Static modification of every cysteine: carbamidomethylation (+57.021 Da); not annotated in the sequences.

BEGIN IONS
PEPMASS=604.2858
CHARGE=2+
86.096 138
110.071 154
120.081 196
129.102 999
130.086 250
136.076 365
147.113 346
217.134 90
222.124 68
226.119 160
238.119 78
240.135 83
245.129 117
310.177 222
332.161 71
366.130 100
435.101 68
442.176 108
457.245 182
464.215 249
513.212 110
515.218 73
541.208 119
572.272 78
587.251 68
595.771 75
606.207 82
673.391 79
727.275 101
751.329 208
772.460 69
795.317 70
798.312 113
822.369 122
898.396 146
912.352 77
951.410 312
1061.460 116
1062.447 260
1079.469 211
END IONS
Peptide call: KQESYN[Deamidated]FYK (99%)
Chemical formula: C56H78N12O18 | Monoisotopic mass: 1206.5557 Da | Bond coverage: 7 of 8 | Observed mass: 1206.557 Da | Order not shown by the fragments: S4-Y5
Labelled peaks:
120.081	immonium F
129.102	y1-H2O
130.086	y1-NH3
136.076	immonium Y
147.113	y1
240.135	b2-NH3
310.177	y2
366.130	int. SYN[Deamidated]
457.245	y3
572.272	y4
595.771	prec-NH3++
751.329	b6
822.369	y6
898.396	b7
951.410	y7
1061.460	b8
1062.447	y8-NH3
1079.469	y8

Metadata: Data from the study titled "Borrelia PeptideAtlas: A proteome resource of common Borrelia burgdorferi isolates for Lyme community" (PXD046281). The sample material stems from Borreliella burgdorferi. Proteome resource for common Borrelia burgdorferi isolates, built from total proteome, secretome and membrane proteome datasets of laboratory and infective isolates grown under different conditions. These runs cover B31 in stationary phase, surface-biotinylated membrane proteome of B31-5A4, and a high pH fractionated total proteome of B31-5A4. Recorded for this sample: run type: fraction series; strain: B31-5A4; extract: total proteome, high pH reversed-phase fractionation; fraction: fraction 13.